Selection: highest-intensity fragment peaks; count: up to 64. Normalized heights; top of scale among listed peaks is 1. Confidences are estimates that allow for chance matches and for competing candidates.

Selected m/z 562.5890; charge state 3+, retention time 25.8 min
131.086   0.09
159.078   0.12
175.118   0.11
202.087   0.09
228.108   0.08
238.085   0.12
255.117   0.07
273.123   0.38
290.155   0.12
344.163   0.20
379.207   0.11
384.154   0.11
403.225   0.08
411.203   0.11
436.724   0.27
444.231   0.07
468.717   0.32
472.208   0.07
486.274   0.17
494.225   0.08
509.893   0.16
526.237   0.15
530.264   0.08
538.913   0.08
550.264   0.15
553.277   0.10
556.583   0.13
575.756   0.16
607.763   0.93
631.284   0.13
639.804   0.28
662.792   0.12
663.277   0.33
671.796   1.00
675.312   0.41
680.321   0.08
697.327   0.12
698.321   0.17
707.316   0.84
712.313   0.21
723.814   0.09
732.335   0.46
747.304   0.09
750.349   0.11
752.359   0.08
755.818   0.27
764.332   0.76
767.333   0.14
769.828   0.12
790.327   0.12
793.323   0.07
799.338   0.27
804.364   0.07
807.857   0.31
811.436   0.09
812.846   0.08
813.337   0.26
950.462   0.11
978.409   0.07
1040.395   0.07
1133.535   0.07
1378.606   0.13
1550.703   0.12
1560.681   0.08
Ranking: {"ASNAQYDDRDM(ox)LDR": "99%"}
Modifications: oxidation on M11; Formula: C66H104N22O28S; Residues whose order the peaks leave open: R9-D10, L12-D13
Assigned peaks: b2 (159.078); y1 (175.118); b3 (273.123); b4 (344.163); y3 (403.225); y6²⁺ (411.203); y7²⁺ (468.717); b5 (472.208); y4-CH4SO (486.274); y12³⁺ (509.893); y8²⁺ (526.237); y4 (550.264); precursor-H2O³⁺ (556.583); y9²⁺ (607.763); y10-H2O²⁺ (662.792); y10-NH3²⁺ (663.277); y10²⁺ (671.796); y11-CH4SO²⁺ (675.312); y11²⁺ (707.316); y12-CH4SO²⁺ (732.335); b13-H2O²⁺ (747.304); y12-NH3²⁺ (755.818); y12²⁺ (764.332); y13-NH3²⁺ (799.338); y6-NH3 (804.364); y13²⁺ (807.857); b12-H2O (1378.606); y13-CH4SO (1550.703)

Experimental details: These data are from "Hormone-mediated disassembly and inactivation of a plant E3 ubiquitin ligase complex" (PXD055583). The sample material stems from Arabidopsis thaliana. The proteins underwent trypsin digestion. The instrument was TripleTOF 5600.